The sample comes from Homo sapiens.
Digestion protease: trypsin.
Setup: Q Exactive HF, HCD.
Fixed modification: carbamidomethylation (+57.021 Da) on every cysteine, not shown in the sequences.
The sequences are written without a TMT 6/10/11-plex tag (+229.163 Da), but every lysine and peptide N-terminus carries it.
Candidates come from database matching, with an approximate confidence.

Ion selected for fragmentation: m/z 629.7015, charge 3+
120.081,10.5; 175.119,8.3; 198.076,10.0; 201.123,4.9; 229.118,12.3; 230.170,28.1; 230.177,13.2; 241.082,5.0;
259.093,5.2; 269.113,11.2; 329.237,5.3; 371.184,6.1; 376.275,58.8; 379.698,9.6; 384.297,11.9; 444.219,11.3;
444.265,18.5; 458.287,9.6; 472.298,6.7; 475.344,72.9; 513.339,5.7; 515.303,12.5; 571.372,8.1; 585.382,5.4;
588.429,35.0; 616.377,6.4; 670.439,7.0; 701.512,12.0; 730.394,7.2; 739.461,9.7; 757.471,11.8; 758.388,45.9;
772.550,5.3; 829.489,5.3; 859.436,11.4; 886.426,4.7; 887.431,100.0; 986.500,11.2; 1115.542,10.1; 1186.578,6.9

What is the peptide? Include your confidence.
VDANEEVEALIVK
ID confidence: 99%
Alternative assignments: none found

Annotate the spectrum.
* 201.123 = EV-CO internal
* 229.118 = EV internal
* 230.170 = cleaved tag
* 241.082 = EE-H2O internal
* 259.093 = EE internal
* 329.237 = b1
* 376.275 = y1
* 444.265 = b2
* 475.344 = y2
* 515.303 = b3
* 588.429 = y3
* 701.512 = y4
* 730.394 = a5
* 758.388 = b5
* 772.550 = y5
* 859.436 = a6
* 887.431 = b6
* 986.500 = b7
* 1115.542 = b8
* 1186.578 = b9

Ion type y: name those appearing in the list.
y1, y2, y3, y4 and y5.